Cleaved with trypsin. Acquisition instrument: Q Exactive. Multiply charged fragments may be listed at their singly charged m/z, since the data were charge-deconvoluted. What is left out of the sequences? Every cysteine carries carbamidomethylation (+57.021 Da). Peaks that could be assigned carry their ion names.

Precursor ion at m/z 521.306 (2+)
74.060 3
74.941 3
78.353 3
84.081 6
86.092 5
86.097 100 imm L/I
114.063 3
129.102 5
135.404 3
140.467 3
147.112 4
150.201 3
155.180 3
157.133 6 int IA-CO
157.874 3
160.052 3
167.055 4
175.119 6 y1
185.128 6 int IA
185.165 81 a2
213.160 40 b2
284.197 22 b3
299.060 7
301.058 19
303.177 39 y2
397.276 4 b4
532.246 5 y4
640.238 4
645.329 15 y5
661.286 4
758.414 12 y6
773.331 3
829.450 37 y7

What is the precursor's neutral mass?
From (m/z − 1.00728) × 2 we get 1040.597 Da.

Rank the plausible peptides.
VIALINDQR
Probability: 0.99
Also possible: none

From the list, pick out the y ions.
y1, y2, y4, y5, y6 and y7.